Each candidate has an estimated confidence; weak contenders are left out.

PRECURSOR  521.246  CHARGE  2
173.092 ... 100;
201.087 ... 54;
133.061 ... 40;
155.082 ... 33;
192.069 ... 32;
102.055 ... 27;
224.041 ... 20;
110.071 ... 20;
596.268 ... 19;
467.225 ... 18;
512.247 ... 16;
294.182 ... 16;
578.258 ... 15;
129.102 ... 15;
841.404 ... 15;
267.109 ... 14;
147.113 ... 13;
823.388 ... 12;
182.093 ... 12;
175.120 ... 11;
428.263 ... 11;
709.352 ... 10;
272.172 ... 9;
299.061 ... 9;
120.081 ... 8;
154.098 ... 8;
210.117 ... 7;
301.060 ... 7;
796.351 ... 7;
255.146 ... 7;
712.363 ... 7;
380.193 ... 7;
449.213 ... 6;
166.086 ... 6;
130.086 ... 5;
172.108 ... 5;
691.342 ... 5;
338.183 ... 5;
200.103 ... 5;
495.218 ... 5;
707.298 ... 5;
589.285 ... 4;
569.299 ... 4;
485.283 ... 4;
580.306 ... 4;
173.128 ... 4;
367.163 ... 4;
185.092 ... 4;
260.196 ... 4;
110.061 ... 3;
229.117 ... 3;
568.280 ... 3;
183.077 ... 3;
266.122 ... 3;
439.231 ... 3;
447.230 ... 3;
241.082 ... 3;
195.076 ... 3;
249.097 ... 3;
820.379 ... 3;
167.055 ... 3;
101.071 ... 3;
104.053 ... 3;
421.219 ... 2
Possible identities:
  AEESIHELN [99%]
Chemical formula: C43H68N12O18
Intensity explained: 47%
Bond coverage: 5 of 8
Taxon: Bacillus subtilis
Observed mass: 1040.477 Da
Order not shown by the fragments: A1-E2, S4-I5, H6-E7
Marked peaks: a2 = 173.09, b2 = 201.09, y1 = 133.06, Imm-E = 102.06, Imm-H = 110.07, internal ESIH = 467.23, y4 = 512.25, y7 = 841.40, y7-H2O = 823.39, b7 = 796.35, y6 = 712.36, internal IHE = 380.19, internal SIH = 338.18, y4-NH3 = 495.22, y2-NH3 = 229.12, b2-H2O = 183.08

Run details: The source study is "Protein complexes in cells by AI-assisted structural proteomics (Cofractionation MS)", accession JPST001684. Species: Bacillus subtilis subsp. subtilis str. 168. Recorded for this sample: strain: 168. Digestion protease: trypsin. For these measurements the instrument was Q Exactive.